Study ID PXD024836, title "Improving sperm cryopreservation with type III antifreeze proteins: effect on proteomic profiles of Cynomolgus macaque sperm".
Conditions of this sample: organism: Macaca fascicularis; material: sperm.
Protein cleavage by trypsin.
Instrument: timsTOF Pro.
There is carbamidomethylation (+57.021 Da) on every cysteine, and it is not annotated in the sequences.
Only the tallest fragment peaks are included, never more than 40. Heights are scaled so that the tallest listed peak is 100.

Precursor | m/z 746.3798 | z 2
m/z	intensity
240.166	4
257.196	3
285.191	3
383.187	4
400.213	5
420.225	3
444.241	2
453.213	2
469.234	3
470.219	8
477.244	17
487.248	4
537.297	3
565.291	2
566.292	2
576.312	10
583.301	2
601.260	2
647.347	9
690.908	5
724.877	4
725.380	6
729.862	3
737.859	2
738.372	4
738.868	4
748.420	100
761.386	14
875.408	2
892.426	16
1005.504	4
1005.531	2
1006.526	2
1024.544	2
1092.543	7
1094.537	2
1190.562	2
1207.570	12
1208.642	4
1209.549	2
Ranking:
- K(carb)IDSLMNAVGCLK (confidence 0.75)
- (carb)-KIDSLMNAVGCLK (confidence 0.15)
Peak annotations for the first candidate: 257.196 (a2), 285.191 (b2), 383.187 (b3-NH3), 400.213 (b3), 420.225 (y3), 469.234 (b4-H2O), 470.219 (b4-NH3), 477.244 (y4), 487.248 (b4), 576.312 (y5), 583.301 (b5-NH3), 647.347 (y6), 737.859 (precursor-NH3^2+), 761.386 (y7), 875.408 (y8-NH3), 892.426 (y8), 1005.531 (y9), 1006.526 (y9 isotope), 1092.543 (y10), 1190.562 (y11-NH3), 1207.570 (y11)